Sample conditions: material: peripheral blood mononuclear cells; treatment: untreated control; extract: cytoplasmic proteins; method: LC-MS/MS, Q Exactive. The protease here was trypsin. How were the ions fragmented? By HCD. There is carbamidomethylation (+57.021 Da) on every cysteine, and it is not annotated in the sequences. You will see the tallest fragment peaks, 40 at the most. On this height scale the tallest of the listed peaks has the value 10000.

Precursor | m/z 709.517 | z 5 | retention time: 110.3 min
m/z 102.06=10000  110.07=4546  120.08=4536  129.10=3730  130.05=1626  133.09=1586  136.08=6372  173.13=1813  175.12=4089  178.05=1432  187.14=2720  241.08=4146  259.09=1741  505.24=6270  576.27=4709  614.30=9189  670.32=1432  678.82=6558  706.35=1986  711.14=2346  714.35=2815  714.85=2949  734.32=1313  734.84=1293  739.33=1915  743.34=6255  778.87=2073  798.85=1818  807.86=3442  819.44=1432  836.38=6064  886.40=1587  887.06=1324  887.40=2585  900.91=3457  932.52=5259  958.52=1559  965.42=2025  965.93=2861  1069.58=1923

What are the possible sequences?
VTSFRDLIHDQDEDEEEEEGQRFYAGGSER - confident, 99%

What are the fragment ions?
| m/z | ion |
|---|---|
| 175.12 | y1 |
| 505.24 | y5 |
| 576.27 | y6 |
| 739.33 | y7 |
| 886.40 | y8 |
| 614.30 | y11^2 |
| 678.82 | y12^2 |
| 743.34 | y13^2 |
| 807.86 | y14^2 |
| 706.35 | b6 |
| 819.44 | b7 |
| 932.52 | b8 |
| 1069.58 | b9 |
| 714.35 | b12^2 |
| 778.87 | b13^2 |
| 836.38 | b14^2 |
| 900.91 | b15^2 |
| 965.42 | b16^2 |
| 798.85 | y14-H2O^2 |
| 173.13 | a2 |
| 241.08 | EE-H2O internal |
| 259.09 | EE internal |
| 102.06 | imm(E) |
| 110.07 | imm(H) |
| 120.08 | imm(F) |
| 136.08 | imm(Y) |
| 714.85 | b12^2 isotope |
| 965.93 | b16^2 isotope |

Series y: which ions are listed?
y1, y5, y6, y7, y8, y11, y12, y13 and y14.

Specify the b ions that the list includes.
b6, b7, b8, b9, b12, b13, b14, b15 and b16.